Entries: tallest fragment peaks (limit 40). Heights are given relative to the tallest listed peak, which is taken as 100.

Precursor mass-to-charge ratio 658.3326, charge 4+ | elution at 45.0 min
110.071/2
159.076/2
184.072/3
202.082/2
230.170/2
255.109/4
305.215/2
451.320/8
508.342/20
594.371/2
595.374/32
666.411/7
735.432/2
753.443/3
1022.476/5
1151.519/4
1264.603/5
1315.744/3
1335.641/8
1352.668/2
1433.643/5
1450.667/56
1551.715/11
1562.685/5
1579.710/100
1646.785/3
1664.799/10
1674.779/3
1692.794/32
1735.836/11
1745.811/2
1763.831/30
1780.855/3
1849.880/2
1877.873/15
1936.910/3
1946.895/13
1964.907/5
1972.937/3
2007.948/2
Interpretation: RHAEQERDELADEIANSASGK[TMTpro]
Estimated confidence: 0.99
Other candidates: none in contention
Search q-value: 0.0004; Protein: Myosin-10 (Myh10, Q9JLT0); Observed mass: 2629.301 Da
Marked peaks: y1 at 451.32, y2 at 508.34, y3 at 595.37, y4 at 666.41, y5 at 753.44, b8 at 1022.48, b9 at 1151.52, b10 at 1264.60, b11 at 1335.64, b12 at 1450.67, b13 at 1579.71, b14 at 1692.79, b15 at 1763.83, b16 at 1877.87, b17 at 1964.91, y5-H2O at 735.43, b12-NH3 at 1433.64, b13-NH3 at 1562.69, b14-H2O at 1674.78, b15-H2O at 1745.81, b17-H2O at 1946.90, a13 at 1551.72, a14 at 1664.80, a15 at 1735.84, a16 at 1849.88, a17 at 1936.91, int(SA) at 159.08, int(NS-H2O) at 184.07, int(NS) at 202.08, imm H at 110.07, intact tag at 305.22

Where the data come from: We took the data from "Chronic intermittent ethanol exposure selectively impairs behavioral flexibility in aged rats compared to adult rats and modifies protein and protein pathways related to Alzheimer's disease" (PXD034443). Sample from Rattus norvegicus. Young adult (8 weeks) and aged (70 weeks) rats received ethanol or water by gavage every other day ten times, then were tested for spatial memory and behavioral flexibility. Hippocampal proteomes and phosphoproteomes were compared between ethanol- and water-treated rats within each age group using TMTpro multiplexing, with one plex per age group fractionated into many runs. Experimental condition: material: hippocampus; time: young adult (8 weeks old at start); tmt mix: ethanol gavage and water gavage rats; fraction: 3. Proteins were digested with trypsin. Acquired on Q Exactive HF.